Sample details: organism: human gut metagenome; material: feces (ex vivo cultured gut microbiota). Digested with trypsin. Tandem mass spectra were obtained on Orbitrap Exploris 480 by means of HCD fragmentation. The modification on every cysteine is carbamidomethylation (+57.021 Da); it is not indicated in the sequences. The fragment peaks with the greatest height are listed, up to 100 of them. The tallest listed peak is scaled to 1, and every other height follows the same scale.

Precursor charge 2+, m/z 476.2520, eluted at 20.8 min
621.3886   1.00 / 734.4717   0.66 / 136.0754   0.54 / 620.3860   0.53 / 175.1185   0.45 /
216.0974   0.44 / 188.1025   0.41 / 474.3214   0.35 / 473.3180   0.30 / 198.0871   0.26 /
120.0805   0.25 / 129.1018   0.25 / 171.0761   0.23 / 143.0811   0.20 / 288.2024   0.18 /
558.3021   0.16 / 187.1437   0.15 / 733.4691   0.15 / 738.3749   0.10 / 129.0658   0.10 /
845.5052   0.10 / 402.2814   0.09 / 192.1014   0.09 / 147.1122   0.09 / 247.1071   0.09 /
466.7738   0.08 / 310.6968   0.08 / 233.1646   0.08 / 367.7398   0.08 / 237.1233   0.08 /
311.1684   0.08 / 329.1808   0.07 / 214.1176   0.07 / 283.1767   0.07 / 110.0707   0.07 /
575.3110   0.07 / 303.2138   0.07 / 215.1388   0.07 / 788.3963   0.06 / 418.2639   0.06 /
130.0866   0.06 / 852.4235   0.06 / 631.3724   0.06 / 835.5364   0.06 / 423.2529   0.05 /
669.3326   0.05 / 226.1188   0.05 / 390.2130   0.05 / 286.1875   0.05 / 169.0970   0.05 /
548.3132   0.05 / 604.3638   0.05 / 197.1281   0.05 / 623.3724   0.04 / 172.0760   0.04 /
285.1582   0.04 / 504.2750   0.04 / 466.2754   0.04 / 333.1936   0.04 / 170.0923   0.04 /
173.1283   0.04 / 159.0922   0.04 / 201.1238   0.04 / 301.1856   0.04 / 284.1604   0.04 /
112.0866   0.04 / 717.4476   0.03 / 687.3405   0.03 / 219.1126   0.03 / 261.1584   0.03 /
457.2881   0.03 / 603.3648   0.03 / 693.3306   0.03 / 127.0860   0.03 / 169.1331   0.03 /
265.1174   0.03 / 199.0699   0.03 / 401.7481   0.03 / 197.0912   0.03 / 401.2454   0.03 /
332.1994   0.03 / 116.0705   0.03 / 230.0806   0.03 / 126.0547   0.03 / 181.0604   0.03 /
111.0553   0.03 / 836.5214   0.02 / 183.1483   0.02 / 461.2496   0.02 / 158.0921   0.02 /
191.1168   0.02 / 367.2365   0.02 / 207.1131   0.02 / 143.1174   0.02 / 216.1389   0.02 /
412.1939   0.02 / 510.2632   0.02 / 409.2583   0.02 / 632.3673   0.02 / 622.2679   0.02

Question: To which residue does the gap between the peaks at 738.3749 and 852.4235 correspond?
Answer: The spacing of 114.0486 matches asparagine (N), whose residue mass is 114.0429.

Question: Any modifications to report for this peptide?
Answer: No.

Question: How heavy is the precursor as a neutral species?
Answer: 950.489 Da, calculated as (m/z − 1.00728) × 2.

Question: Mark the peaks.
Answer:
* 175.12 = y1 +R
* 288.20 = y2 +L
* 504.28 = y4 +TD
* 575.31 = y5 +A
* 738.37 = y6 +Y
* 852.42 = y7 +N
* 214.12 = b2 +VN
* 158.09 = y1-NH3
* 197.09 = b2-NH3
* 112.09 = immonium R-NH3
* 136.08 = immonium Y

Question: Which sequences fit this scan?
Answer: VNYATDLR [90%]

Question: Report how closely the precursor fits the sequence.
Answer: Using the theoretical m/z of 476.2483, one obtains an error of +7.7 ppm.